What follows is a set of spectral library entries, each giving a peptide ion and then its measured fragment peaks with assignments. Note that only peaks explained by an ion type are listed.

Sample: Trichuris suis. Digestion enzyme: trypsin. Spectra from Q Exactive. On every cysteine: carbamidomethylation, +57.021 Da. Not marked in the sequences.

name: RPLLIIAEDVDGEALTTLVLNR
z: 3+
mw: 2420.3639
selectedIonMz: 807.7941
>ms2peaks
175.12: 18 y1
187.07: 14 int. GE
187.14: 9 int. LT-CO
197.13: 9 int. LT-H2O
201.09: 13 int. AE
215.14: 9 int. LT
258.11: 9 int. GEA
272.13: 7 y2-NH3
289.16: 15 y2
302.10: 9 int. DGE
316.11: 14 int. AED
402.25: 30 y3
480.33: 12 b4
501.31: 44 y4
511.31: 19 b9++
560.84: 6 b10++
593.41: 36 b5
614.40: 30 y5
618.36: 11 b11++
646.87: 13 b12++
678.50: 10 a6
706.50: 43 b6
711.39: 14 b13++
715.45: 46 y6
746.90: 10 b14++
777.53: 28 b7
816.50: 100 y7
849.45: 14 y16-H2O++
906.58: 19 b8
911.56: 8 y8-H2O
929.59: 55 y8
1000.62: 46 y9
1021.61: 85 b9
1120.68: 25 b10
1129.65: 7 y10
1186.68: 20 y11
1235.70: 28 b11
1292.72: 15 b12
1301.71: 20 y12
1421.77: 17 b13
1492.79: 18 b14
END
Reliability: firm, 99%

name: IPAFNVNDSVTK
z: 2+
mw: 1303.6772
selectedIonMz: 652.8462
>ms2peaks
120.08: 34 immonium F
129.10: 53 y1-H2O
130.09: 26 y1-NH3
141.10: 70 int. PA-CO
147.11: 47 y1
169.10: 100 int. PA
183.15: 42 a2
187.11: 17 int. SV
201.12: 20 int. VT
211.14: 45 b2
230.15: 12 y2-H2O
248.16: 50 y2
262.12: 9 int. FN
282.18: 22 b3
316.17: 27 int. PAF
347.23: 9 y3
430.21: 21 y8-NH3++
434.26: 37 y4
529.28: 16 int. PAFNV
549.29: 14 y5
587.79: 10 y11-NH3++
596.30: 79 y11++
663.33: 58 y6
762.40: 37 y7
876.44: 68 y8
1023.51: 76 y9
1094.55: 88 y10
1191.59: 21 y11
END
Reliability: firm, 99%

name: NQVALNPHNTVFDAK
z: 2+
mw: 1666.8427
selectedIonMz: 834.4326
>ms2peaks
129.10: 18 y1-H2O
130.09: 8 y1-NH3
147.11: 14 y1
200.14: 7 y2-H2O
215.11: 3 a2
218.15: 28 y2
226.08: 28 b2-NH3
228.13: 6 int. QV
235.12: 7 int. PH
243.11: 100 b2
299.17: 5 int. QVA
325.15: 13 b3-NH3
333.18: 8 y3
342.18: 51 b3
349.16: 4 int. NPH
396.19: 11 b4-NH3
413.21: 26 b4
450.21: 4 int. PHNT
466.23: 3 y8++
480.24: 12 y4
514.76: 5 y9++
526.29: 5 b5
549.28: 8 int. PHNTV
579.31: 4 y5
680.36: 8 y6
696.35: 4 int. PHNTVF
776.40: 4 y7-H2O
777.38: 5 y7-NH3
794.40: 18 y7
931.46: 21 y8
1010.50: 8 y9-H2O
1011.49: 6 y9-NH3
1028.52: 60 y9
1125.52: 4 y10-NH3
1142.56: 15 y10
1255.63: 13 y11
1309.65: 5 y12-NH3
1326.67: 25 y12
1425.74: 9 y13
END
Reliability: firm, 99%